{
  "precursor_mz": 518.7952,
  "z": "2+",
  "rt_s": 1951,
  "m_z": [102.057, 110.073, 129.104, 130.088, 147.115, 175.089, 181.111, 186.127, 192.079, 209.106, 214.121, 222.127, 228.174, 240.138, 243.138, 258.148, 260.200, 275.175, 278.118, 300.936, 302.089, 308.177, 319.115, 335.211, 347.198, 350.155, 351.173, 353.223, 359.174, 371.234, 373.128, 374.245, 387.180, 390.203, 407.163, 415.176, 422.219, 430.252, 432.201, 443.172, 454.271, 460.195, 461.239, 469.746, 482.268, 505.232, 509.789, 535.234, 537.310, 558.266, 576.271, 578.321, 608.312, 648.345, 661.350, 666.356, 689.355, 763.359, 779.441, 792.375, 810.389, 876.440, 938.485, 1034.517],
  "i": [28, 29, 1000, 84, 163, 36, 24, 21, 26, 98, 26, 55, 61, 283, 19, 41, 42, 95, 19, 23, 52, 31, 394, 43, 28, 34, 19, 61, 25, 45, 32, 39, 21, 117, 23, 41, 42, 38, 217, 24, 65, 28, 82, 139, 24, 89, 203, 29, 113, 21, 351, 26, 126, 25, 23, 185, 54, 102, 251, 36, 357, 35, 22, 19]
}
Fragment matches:
m/z 102.057: a1
m/z 129.104: y1-H2O
m/z 130.088: y1-NH3
m/z 147.115: y1
m/z 240.138: b2-H2O
m/z 258.148: b2
m/z 260.200: y2
m/z 353.223: b3-H2O
m/z 371.234: b3
m/z 374.245: y3
m/z 407.163: internal EYN
m/z 454.271: y7^2
m/z 482.268: b4-H2O
m/z 509.789: precursor-H2O^2
m/z 537.310: y4
m/z 648.345: y5-H2O
m/z 666.356: y5
m/z 779.441: y6
ID: EKIEYNLK (0.99)
Modifications: none
Monoisotopic mass: 1035.5601 Da
Precursor mass error: +15.2 ppm
Explained intensity: 45%
Cleavages seen: 7 of 7

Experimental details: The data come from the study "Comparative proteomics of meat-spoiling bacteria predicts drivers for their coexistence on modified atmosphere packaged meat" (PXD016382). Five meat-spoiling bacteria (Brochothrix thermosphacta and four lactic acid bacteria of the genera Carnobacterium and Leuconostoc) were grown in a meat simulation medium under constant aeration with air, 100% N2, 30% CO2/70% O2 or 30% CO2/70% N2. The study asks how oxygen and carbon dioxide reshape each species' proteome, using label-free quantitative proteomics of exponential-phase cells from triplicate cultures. Recorded for this sample: material: bacterial cells; medium: meat simulation medium; time: exponential growth phase. The peptides come from proteins digested with trypsin. Which instrument and fragmentation? Q Exactive HF-X and HCD.